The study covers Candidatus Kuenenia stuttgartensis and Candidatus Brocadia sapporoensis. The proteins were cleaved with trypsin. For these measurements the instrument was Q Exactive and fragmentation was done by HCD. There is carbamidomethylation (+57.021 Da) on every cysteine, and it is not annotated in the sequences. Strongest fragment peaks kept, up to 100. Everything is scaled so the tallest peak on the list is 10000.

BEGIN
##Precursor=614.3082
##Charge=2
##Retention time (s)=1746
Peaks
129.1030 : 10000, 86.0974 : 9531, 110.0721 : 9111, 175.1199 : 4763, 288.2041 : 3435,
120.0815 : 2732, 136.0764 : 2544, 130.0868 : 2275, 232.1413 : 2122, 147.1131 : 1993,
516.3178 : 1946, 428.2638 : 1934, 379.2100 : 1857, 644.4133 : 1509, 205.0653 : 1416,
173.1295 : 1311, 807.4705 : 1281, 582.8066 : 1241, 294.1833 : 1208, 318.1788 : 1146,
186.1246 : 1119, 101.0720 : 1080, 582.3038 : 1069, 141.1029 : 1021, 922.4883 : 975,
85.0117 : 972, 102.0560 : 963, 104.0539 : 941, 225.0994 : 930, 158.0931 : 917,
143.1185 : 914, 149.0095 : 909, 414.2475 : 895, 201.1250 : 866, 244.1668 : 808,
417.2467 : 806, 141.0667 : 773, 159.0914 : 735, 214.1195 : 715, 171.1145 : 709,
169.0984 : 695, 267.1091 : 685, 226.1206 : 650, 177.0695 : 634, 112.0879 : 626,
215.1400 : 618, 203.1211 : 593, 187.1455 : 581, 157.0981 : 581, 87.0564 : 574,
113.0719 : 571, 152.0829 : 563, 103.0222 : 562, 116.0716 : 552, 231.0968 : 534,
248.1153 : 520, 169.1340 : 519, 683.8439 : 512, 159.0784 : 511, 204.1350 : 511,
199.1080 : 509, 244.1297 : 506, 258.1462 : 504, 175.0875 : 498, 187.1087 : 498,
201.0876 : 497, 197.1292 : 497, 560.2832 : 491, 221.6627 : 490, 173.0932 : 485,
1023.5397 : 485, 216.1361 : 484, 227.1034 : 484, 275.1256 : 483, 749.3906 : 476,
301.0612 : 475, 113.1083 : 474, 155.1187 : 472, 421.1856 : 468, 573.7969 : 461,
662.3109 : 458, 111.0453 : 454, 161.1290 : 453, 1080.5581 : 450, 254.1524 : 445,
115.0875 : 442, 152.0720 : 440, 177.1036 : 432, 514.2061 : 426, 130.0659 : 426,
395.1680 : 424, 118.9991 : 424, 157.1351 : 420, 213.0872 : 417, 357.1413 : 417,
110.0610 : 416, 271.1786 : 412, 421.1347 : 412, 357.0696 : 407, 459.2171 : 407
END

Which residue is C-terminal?
Arginine (R).

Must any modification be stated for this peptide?
Yes, the following: oxidation on M1.

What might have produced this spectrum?
M(+15.99)GTDYKVEIR
Match confidence: 99%

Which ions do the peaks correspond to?
mz,ion
86.10,immonium L/I
102.06,immonium E
104.05,immonium M
112.09,immonium R-NH3
136.08,immonium Y
141.07,b(2)-CH4SO
158.09,y(1)-NH3
175.12,y(1)
177.07,a(2)
205.07,b(2)
271.18,y(2)-NH3
288.20,y(2)
357.14,b(4)-CH4SO
417.25,y(3)
421.13,b(4)
516.32,y(4)
582.30,parent-CH4SO++
582.81,parent-CH4SO++ M+1
644.41,y(5)
807.47,y(6)
922.49,y(7)
1023.54,y(8)
1080.56,y(9)

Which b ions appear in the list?
b2 and b4.

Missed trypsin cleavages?
Missed after K6; count 1.

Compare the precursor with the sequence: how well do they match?
The theoretical m/z is 614.3055, which gives an error of +4.3 ppm.

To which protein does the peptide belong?
Chaperone protein DnaK (hsp70, Q1Q6N6, Kuenenia stuttgartiensis), residues 77 to 86.